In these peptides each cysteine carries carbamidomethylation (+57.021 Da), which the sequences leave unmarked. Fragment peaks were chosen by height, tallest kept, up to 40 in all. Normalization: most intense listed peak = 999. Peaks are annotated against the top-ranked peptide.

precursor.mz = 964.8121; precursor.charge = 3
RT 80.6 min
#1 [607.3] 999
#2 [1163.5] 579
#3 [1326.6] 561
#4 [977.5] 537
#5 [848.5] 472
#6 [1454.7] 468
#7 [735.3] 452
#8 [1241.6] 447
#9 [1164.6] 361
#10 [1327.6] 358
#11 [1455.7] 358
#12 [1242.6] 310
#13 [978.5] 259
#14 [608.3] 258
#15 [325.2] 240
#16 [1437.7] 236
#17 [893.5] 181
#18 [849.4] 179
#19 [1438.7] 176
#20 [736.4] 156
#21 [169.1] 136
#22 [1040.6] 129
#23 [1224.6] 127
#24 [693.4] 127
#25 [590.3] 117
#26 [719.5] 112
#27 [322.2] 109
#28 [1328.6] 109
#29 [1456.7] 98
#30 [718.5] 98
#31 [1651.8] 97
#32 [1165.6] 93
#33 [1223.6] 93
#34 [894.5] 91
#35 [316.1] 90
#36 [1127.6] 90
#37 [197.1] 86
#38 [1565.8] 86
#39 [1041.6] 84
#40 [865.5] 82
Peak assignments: 322.2 (y2) | 607.3 (y5) | 735.3 (y6) | 848.5 (y7) | 977.5 (y8) | 1163.5 (y9) | 1326.6 (y10) | 1455.7 (y11) | 1651.8 (y13) | 693.4 (b7) | 893.5 (b9) | 1040.6 (b10) | 1127.6 (b11) | 1241.6 (b12) | 1437.7 (b14) | 719.5 (b14^2) | 590.3 (y5-NH3) | 1223.6 (b12-H2O) | 1224.6 (b12-NH3) | 865.5 (b16^2 or a9) | 608.3 (y5 13C) | 736.4 (y6 13C) | 849.4 (y7 13C) | 894.5 (b9 13C) | 978.5 (y8 13C) | 1041.6 (b10 13C) | 1164.6 (y9 13C) | 1242.6 (b12 13C) | 1327.6 (y10 13C) | 1456.7 (y11 13C)
Top hit: KASYSGVSLFSNPVQ(+0.98)YWEIQPSTFR - less likely, 35%; or KASYSGVSLFSN(+0.98)PVQYWEIQPSTFR - less likely, 30%; or KASYSGVSLFSNPVQYWEIQ(+0.98)PSTFR - less likely, 20%

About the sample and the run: The sample analysed here came from Homo sapiens. The peptides come from proteins digested with trypsin. MS2 spectra: HCD, acquired on Orbitrap Fusion Lumos. Fragment m/z values are accurate only to about 0.5.